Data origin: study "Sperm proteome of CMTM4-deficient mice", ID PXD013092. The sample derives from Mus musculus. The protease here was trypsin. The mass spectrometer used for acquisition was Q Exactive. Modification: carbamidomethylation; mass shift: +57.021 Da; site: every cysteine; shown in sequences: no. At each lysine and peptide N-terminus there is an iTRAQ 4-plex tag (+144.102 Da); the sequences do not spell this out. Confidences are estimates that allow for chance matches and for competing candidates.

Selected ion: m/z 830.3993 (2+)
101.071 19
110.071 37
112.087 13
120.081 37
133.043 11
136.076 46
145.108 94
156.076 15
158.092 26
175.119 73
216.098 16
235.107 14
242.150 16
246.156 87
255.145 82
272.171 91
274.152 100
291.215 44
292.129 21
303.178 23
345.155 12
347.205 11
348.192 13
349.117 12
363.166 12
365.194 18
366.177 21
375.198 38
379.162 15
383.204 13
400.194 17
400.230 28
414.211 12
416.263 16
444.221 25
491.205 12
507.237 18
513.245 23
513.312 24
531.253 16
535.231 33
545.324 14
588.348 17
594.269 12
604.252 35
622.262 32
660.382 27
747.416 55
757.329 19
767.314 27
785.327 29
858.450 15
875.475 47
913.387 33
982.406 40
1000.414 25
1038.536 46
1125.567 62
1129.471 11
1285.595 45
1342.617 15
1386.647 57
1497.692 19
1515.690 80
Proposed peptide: ETCSYQSFLQPR, 99%
Chemical formula: C69[13C]3H110N19[15N]O23S | Theoretical neutral mass: 1658.7844 Da | Precursor mass error: -0.2 ppm | Explained intensity: 79% | Source protein: Testis-expressed protein 101 (Tex101, Q9JMI7) | Location: 208-219 | Taxon: Mus musculus | Measured neutral mass: 1658.784 Da | Order taken from the database: none
Peak identities:
ion	m/z
b1	274.152
whole tag	145.108
y2	272.171
a1	246.156
y2-NH3	255.145
y1	175.119
y9	1125.567
y11	1386.647
y6	747.416
y7	875.475
y8	1038.536
imm(Y)	136.076
y10	1285.595
b7-H2O	982.406
b2	375.198
imm(F)	120.081
b4-H2O	604.252
b3	535.231
b6	913.387
b4	622.262
b5	785.327
y3	400.230
y5	660.382
b5-H2O	767.314
y1-NH3	158.092
b7	1000.414
y4	513.312
YQ internal	292.129
imm(Q)	101.071
a5	757.329
a3	507.237
QS internal	216.098
LQ internal	242.150
y7-NH3	858.450
SYQ internal	379.162
SF internal	235.107
imm(R-NH3)	112.087
SFL internal	348.192
y3-NH3	383.204
a4	594.269
TCS internal	349.117
QSF-H2O internal	345.155
QSF internal	363.166
imm(C(cam))	133.043
b8-H2O	1129.471
a2	347.205